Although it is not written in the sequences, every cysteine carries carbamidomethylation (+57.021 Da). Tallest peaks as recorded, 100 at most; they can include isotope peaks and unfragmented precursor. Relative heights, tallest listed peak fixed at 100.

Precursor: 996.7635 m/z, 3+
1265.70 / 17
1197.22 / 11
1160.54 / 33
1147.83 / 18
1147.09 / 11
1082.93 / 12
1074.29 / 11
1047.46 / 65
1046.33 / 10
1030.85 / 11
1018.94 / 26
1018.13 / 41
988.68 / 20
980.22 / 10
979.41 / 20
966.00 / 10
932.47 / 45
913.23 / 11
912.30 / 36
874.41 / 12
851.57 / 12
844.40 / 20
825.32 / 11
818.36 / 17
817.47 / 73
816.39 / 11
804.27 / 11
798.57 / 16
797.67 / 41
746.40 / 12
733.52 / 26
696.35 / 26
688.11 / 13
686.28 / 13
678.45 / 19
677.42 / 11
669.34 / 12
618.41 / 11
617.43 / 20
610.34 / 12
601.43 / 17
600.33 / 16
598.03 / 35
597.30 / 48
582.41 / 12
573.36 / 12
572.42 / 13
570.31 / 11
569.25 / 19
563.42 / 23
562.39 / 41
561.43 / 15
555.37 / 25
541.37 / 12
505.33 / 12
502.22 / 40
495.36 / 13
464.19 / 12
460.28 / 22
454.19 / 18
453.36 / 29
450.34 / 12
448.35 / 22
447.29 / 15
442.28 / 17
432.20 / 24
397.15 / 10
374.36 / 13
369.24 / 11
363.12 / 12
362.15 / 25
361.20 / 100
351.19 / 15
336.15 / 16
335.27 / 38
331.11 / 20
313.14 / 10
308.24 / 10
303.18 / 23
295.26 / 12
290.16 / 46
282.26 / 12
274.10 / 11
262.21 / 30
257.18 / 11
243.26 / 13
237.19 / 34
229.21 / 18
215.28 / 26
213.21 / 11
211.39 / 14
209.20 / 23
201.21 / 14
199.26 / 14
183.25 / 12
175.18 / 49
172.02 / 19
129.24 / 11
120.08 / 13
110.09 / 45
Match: CEAVHVEEPDNDEVGDRYAPLEECR (0.99)
Bond coverage: 13 of 24; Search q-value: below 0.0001; Neutral mass: 2987.269 Da; Order not fixed by the main ion series: C1-E2, P9-D10, N11-D12, E13-Y18, A19-E22
Ions assigned: 175.18 = y1, 335.27 = y2, 464.19 = y3, 874.41 = y7, 797.67 = y13²⁺, 912.30 = y15²⁺, 1018.13 = y17²⁺, 1147.09 = y19²⁺, 290.16 = b2, 361.20 = b3, 460.28 = b4, 597.30 = b5, 696.35 = b6, 825.32 = b7, 442.28 = b4-H2O, 432.20 = a4, 110.09 = imm(H), 362.15 = b3 iso1

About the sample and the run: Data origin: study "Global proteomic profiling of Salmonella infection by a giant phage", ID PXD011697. Origin (species): Salmonella phage SPN3US. Sample details: material: cells; medium: M9CA medium with glucose. Enzyme: trypsin. The instrument was Orbitrap Fusion Lumos. MS2 resolution: low (0.5 m/z tolerance).